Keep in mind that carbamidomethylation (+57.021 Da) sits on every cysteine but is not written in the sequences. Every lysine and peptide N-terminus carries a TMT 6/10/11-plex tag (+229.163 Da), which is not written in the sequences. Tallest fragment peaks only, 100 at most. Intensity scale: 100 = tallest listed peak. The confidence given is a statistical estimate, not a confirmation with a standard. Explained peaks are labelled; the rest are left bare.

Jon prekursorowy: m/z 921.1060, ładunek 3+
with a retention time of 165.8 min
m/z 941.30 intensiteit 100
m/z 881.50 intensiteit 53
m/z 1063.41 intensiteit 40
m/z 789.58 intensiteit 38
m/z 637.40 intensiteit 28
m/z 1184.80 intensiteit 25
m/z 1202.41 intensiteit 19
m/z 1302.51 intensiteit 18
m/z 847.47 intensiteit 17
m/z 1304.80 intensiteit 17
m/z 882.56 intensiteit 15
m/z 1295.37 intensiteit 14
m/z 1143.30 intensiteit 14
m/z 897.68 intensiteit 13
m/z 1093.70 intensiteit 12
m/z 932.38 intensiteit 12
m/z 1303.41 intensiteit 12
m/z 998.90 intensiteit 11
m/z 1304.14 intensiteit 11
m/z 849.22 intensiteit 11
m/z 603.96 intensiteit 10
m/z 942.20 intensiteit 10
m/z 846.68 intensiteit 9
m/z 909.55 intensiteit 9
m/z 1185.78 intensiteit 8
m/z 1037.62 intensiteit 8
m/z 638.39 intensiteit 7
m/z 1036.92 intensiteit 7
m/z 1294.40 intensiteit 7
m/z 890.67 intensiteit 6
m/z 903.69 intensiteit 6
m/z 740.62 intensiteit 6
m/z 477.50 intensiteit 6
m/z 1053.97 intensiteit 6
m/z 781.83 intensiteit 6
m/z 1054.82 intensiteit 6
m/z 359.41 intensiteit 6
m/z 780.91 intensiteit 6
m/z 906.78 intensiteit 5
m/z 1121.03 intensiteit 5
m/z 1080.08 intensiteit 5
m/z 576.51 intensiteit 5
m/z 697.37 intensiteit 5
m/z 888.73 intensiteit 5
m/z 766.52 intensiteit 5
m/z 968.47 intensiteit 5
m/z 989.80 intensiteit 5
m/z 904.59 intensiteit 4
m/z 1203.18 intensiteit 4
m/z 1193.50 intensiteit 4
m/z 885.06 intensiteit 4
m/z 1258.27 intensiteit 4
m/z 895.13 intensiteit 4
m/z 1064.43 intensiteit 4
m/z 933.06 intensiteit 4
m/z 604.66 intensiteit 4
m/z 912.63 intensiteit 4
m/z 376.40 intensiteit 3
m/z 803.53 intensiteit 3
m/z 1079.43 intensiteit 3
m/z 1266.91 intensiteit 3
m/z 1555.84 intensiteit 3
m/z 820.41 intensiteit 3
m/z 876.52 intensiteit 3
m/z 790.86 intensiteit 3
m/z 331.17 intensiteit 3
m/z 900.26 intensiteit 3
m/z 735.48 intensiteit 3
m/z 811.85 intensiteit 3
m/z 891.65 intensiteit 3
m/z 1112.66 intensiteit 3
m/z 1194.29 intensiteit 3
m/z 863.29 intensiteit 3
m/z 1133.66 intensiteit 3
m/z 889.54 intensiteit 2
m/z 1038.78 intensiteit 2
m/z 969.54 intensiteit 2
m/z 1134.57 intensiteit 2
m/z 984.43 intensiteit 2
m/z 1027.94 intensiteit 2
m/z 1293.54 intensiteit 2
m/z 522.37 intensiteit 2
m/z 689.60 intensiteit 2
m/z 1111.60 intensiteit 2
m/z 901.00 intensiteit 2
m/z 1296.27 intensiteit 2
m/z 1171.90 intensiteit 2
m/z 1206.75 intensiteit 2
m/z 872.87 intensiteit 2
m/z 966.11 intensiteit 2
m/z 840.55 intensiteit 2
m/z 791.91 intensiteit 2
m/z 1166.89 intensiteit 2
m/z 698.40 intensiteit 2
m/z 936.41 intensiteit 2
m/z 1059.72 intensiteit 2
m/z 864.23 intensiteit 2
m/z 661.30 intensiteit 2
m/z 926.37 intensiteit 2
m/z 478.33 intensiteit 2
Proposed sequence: no reliable match

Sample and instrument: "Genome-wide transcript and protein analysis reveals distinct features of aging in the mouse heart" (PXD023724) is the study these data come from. The sample under study is from Mus musculus. Digestion: trypsin. Instrument and fragmentation method: Orbitrap Fusion, CID. Fragment masses are of low resolution, good to about 0.5 m/z.